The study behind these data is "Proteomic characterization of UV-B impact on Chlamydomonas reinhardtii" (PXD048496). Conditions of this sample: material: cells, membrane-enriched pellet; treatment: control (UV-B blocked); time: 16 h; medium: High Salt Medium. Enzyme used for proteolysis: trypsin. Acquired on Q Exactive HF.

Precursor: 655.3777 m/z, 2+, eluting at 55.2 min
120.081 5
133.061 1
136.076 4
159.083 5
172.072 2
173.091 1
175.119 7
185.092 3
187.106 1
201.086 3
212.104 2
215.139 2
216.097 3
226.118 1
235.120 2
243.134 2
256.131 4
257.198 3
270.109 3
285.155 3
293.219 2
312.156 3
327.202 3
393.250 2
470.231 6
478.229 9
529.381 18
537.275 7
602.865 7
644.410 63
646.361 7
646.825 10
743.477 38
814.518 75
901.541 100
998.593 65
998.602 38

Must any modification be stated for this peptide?
Yes, cyclisation to pyroglutamate on the N-terminus.

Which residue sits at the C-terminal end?
Arginine, symbol R.

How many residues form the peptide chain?
Its length is 12 residues.

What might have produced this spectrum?
(-17.03)-QLSPSAVDLLKR
Confidence in the match: 99%

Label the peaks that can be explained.
y1 = 175.119, y4 = 529.381, y5 = 644.410, y6 = 743.477, y7 = 814.518, y8 = 901.541, y9 = 998.602, b3 = 312.156, b5-H2O = 478.229, int(SP) = 185.092, int(PSA) = 256.131